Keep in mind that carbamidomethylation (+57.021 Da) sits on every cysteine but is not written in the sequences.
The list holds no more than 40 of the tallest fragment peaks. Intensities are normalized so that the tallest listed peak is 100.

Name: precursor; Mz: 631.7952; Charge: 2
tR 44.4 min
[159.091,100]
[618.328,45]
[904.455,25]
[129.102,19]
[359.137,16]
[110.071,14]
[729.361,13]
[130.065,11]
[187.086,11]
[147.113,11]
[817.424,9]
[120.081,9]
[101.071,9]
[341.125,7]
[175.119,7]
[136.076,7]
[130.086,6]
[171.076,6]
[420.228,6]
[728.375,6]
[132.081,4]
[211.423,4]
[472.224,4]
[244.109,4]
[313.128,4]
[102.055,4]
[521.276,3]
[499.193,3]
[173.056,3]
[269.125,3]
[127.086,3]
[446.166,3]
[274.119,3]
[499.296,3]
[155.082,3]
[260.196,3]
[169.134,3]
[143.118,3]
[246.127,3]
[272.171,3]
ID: DGWSAQPTCIK
Conf.: confident
Modifications: only the fixed ones; Error: -0.2 ppm; Matched intensity: 74%; Protein's organism: Homo sapiens
Explained peaks:
[159.091,100] [imm(W)]
[618.328,45] [y5]
[904.455,25] [y8]
[129.102,19] [y1-H2O]
[359.137,16] [b3]
[110.071,14] [none]
[729.361,13] [y6-NH3]
[130.065,11] [none]
[187.086,11] [none]
[147.113,11] [y1]
[817.424,9] [y7]
[120.081,9] [none]
[101.071,9] [imm(Q)]
[341.125,7] [b3-H2O]
[175.119,7] [none]
[136.076,7] [none]
[130.086,6] [y1-NH3]
[171.076,6] [none]
[420.228,6] [y3]
[728.375,6] [y6-H2O]
[132.081,4] [none]
[211.423,4] [none]
[472.224,4] [int(PTCI)]
[244.109,4] [int(GW)]
[313.128,4] [none]
[102.055,4] [none]
[521.276,3] [y4]
[499.193,3] [b5-H2O]
[173.056,3] [b2]
[269.125,3] [none]
[127.086,3] [none]
[446.166,3] [b4]
[274.119,3] [int(WS)]
[499.296,3] [none]
[155.082,3] [none]
[260.196,3] [y2]
[169.134,3] [none]
[143.118,3] [none]
[246.127,3] [none]
[272.171,3] [none]

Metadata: Organism(s): Homo sapiens. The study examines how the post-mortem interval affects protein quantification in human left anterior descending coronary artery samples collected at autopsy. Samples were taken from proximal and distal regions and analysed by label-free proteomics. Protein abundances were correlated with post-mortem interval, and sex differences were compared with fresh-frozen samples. Guanidine extraction, ethanol precipitation, deglycosylation with PNGase F in 18O-water, reduction and alkylation, Trypsin/LysC digestion, C18 cleanup; nanoLC (EASY-Spray C18, 50 cm, 120 min) on Q Exactive HF, DDA top-15 HCD, label-free. Experimental condition: material: left anterior descending coronary artery, distal segment. The protease here was trypsin. Fragment spectra were generated by HCD and measured on Q Exactive HF.